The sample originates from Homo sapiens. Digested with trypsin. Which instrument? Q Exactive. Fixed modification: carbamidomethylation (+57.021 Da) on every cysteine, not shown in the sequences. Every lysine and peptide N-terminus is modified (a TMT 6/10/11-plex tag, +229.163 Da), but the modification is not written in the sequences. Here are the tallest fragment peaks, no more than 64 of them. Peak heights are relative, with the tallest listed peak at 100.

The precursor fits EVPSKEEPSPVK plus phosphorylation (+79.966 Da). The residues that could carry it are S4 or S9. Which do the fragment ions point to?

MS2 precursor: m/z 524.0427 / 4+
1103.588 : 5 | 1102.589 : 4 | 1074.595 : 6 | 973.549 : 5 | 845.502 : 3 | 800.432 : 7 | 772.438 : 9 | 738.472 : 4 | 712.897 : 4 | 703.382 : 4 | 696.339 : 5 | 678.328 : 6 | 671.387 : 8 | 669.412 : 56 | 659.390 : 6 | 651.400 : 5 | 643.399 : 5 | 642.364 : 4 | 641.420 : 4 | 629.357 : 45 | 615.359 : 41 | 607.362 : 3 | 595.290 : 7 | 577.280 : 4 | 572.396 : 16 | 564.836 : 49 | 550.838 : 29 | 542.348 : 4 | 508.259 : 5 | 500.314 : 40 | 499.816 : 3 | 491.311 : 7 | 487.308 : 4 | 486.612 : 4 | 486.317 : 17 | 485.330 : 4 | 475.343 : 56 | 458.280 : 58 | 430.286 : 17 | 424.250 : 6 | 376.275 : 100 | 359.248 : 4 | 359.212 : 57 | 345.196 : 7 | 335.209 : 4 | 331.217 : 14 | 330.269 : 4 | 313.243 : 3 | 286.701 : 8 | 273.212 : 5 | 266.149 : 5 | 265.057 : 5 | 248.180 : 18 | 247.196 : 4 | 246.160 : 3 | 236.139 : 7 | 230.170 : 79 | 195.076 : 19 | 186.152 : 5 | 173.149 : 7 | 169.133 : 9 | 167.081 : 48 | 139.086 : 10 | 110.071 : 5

S9 is the site: EVPSKEEPS(ph)PVK. Take b5++ at 500.314, b6++ at 564.836 and b7++ at 629.357: this evidence fits S9 and not S4.

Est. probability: 0.99
Matched peaks:
376.275,y1+
475.343,y2+
572.396,y3+
286.701,y3++
359.212,b1+
458.280,b2+
642.364,b4+
500.314,b5++
564.836,b6++
629.357,b7++
359.248,y1-NH3+
641.420,y4-H3PO4+
738.472,y5-H3PO4+
491.311,b5-H2O++
331.217,a1+
430.286,a2+
265.057,int PS(ph)
487.308,int KE
542.348,int PSK
671.387,int PSKE
703.382,int SKEE
800.432,int PSKEE
230.170,tag ion